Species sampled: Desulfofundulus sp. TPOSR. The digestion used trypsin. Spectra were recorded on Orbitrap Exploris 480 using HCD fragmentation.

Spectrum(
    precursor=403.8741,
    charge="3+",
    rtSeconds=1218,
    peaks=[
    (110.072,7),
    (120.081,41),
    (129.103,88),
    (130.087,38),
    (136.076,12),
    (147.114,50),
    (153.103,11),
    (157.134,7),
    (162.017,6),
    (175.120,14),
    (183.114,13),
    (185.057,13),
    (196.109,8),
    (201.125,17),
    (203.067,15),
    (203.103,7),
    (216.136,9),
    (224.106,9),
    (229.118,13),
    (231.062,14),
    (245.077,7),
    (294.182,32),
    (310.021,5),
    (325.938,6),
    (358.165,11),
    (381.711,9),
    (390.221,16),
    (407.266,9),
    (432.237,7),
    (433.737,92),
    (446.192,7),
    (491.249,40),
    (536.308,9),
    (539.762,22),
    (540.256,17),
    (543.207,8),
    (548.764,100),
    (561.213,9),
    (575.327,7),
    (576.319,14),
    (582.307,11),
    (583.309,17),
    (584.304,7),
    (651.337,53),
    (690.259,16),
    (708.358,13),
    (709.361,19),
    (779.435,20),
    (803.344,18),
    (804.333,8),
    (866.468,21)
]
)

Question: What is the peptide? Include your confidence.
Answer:
  LDDSKDELFK [99%]

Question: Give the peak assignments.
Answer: 120.081 imm. F, 129.103 y1-H2O, 130.087 y1-NH3, 147.114 y1, 185.057 int. DS-H2O, 201.125 a2, 203.067 int. DS, 216.136 int. SK, 229.118 b2, 231.062 int. DD, 245.077 int. DE, 294.182 y2, 358.165 int. DEL, 381.711 y6-NH3++, 390.221 y6++, 407.266 y3, 433.737 y7++, 446.192 int. DDSK, 491.249 y8++, 536.308 y4, 539.762 y9-H2O++, 540.256 y9-NH3++, 548.764 y9++, 651.337 y5, 779.435 y6, 803.344 b7, 866.468 y7

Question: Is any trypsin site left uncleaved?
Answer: The sequence shows 1: after K5.

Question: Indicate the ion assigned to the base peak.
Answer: You are looking at y9++ at m/z 548.764, which corresponds to the last 9 residues (DDSKDELFK), charge 2+.

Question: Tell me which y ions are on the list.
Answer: y1, y2, y3, y4, y5, y6, y7, y8 and y9.

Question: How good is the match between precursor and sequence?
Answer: m/z (calc) = 403.8714; error = +6.6 ppm.